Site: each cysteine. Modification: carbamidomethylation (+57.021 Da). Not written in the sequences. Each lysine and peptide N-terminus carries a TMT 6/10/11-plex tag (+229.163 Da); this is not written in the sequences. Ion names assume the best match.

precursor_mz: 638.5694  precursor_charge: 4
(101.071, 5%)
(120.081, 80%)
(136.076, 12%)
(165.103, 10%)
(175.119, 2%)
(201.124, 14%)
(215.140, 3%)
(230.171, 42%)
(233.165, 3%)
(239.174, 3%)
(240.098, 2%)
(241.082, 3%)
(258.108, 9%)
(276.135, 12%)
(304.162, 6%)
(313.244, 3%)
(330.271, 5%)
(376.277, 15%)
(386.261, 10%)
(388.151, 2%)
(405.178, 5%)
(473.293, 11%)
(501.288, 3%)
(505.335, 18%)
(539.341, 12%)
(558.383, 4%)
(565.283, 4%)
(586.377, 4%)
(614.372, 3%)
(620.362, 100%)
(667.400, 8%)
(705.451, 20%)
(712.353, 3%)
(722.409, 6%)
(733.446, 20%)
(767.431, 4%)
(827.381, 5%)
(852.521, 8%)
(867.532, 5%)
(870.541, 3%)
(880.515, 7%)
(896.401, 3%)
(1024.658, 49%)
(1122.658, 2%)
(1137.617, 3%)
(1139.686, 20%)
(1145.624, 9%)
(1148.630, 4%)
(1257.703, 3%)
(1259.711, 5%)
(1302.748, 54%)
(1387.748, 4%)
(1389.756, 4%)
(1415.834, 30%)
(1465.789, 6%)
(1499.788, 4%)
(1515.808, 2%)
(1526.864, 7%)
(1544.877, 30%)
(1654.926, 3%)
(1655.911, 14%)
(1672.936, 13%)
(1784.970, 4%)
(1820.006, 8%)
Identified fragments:
y(1) +R 175.12
y(2) +E 304.16
y(10) 1465.79
b(3) +YDG 565.28
b(4) +F 712.35
b(5) +D 827.38
imm(F) 120.08
imm(Y) 136.08
cleaved tag 230.17
Call: YDGFDCVYGLELNKDER
Chance of being right: 0.90
Calculated monoisotopic mass: 2550.2466 Da | Matched intensity: 21% | Backbone bonds with an ion: 6 of 16 | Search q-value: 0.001 | Residues the ladder does not order: Y1-G3, C6-V7, Y8-D15

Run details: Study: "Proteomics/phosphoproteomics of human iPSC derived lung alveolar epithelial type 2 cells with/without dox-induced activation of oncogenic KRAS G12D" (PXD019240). The biological source of the sample is Homo sapiens. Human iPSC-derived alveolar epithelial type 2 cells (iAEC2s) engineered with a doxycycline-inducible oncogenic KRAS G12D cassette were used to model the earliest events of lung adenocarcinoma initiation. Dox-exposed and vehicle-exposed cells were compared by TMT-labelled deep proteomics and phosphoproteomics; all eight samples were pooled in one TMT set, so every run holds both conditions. Sample conditions: strain: iPSC line with NKX2-1 GFP and SFTPC tdTomato reporters; material: iPSC-derived alveolar epithelial type 2 cells; genotype: doxycycline-inducible KRAS G12D in AAVS1; extract: whole proteome; tmt mix: doxycycline vs vehicle. Digestion enzyme: trypsin. The instrument used was Q Exactive HF-X. Note that fragments of known charge are reported as if singly charged.